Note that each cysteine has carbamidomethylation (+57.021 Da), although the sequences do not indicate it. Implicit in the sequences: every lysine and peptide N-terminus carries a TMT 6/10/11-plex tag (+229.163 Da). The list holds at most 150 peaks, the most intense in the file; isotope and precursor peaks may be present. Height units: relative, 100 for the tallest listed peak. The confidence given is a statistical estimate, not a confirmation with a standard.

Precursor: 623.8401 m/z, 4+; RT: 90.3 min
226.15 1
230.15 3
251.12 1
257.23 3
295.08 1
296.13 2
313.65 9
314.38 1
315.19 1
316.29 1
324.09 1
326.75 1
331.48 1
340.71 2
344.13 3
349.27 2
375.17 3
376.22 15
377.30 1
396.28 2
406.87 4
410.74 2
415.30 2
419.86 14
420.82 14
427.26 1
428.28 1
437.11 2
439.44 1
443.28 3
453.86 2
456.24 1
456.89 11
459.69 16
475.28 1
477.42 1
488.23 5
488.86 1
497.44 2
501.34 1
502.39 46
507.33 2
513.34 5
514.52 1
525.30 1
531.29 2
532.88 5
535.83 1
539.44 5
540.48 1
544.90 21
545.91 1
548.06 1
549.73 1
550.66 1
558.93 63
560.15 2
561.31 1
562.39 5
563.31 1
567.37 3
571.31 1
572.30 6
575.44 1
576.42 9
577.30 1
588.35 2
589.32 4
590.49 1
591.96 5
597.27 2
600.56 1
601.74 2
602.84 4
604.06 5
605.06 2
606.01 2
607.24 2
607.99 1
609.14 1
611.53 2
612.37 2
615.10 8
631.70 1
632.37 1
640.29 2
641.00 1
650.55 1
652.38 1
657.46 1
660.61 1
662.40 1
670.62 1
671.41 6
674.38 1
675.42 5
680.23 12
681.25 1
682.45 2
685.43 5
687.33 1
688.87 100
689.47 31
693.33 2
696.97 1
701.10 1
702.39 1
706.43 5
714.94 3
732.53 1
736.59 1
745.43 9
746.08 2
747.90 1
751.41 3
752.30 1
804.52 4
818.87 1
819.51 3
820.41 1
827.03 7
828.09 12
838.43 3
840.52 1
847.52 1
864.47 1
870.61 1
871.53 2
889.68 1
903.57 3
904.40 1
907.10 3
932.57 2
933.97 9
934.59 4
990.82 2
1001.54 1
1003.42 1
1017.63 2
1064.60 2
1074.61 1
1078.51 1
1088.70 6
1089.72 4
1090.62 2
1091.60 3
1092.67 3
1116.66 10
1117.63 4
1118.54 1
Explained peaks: 376.22: y1, 513.34: y2, 313.65: y3^2, 838.43: y5, 419.86: y5^2, 576.42: y8^2, 688.87: y10^2, 459.69: y10^3, 745.43: y11^2, 827.03: y12^2, 907.10: y13^2, 502.39: b6^2, 1116.66: b7, 558.93: b7^2, 671.41: b9^2, 714.94: b10^2, 828.09: b12^2, 933.97: b14^2, 377.30: y1+i, 514.52: y2+i, 1117.63: b7+i
Leading candidate: LISHCYIPQSPEPDLHK
P(correct): 0.99
Also possible: none
Formula: C107[13C]8H180N26[15N]2O31S
Theoretical neutral mass: 2491.3299 Da
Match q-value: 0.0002
Source protein: Protein tyrosine phosphatase domain-containing protein 1 (PTPDC1, A2A3K4)
Taxon: Homo sapiens
Observed mass: 2491.331 Da
Stretches of unproven order: L1-H4, P8-Q9, P11-E12, P13-D14

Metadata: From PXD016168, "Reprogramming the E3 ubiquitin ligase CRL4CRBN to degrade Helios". The sample comes from Homo sapiens. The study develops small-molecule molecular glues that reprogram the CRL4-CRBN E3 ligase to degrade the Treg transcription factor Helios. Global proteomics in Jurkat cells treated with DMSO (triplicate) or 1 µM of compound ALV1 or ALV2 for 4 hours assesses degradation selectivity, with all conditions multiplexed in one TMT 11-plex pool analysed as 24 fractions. Peptides were generated by digestion with trypsin. Mass spectrometer: Orbitrap Fusion Lumos. Fragmentation method: CID. Fragment tolerance: 0.5 m/z.